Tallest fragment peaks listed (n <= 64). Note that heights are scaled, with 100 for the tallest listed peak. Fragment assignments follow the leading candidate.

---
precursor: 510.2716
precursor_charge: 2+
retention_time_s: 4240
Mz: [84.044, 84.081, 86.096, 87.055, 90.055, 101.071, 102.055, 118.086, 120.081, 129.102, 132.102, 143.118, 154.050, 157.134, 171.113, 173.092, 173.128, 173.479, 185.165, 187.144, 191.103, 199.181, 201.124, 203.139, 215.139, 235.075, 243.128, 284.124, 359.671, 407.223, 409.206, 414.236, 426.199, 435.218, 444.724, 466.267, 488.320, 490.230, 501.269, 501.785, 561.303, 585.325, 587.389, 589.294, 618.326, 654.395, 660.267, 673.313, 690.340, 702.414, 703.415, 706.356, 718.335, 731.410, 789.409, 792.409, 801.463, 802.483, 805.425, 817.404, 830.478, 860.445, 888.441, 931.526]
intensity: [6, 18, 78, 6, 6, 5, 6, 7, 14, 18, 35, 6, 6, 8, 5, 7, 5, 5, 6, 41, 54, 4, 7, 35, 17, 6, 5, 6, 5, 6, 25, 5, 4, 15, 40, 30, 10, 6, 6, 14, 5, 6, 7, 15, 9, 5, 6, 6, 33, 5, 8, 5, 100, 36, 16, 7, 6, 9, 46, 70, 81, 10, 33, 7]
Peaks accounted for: 132.102 = y1 +L; 203.139 = y2 +A; 585.325 = y6; 435.218 = b3 +RMF; 589.294 = b5 +PG; 718.335 = b6 +E; 359.671 = b6++; 817.404 = b7 +V; 409.206 = b7++; 888.441 = b8 +A; 444.724 = b8++; 407.223 = a3; 690.340 = a6; 789.409 = a7; 860.445 = a8; 501.269 = precursor-H2O++; 143.118 = VA-CO internal; 171.113 = VA internal; 284.124 = PGE internal; 84.044 = imm(E-H2O); 86.096 = imm(L/I); 102.055 = imm(E); 120.081 = imm(F)
Possible sequences:
1. RMFPGEVAL 0.99
Mods: none
Molecular formula: C46H74N12O12S
Share of listed intensity explained: 51%
Bonds covered: 5 of 8
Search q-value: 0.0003
Protein: Phosphatidylinositol N-acetylglucosaminyltransferase subunit Q (PIGQ, Q9BRB3)
Protein positions: 752-760
Measured neutral mass: 1018.529 Da
Probable second peptide in the scan: TLCDVTLRV, 2+, precursor 510.28. Ions: 118.086 = y1; 215.139 = b2; 488.320 = y4; 587.389 = y5; 702.414 = y6; 805.425 = y7

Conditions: This sample is of Homo sapiens origin. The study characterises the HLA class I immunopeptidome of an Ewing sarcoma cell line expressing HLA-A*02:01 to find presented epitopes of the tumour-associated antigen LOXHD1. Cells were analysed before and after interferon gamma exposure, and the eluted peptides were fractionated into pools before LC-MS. Sample conditions: run type: fraction series; strain: SK-N-MC expressing HLA-A*02:01; material: cells; health: Ewing sarcoma; treatment: interferon gamma; dose: 100 IU/mL; time: 24 h; extract: HLA class I peptides (bb7.2 immunoprecipitation); fraction: 3. Take into account that no protease digestion was applied to these peptides. Spectra from Orbitrap Fusion, fragmentation method HCD.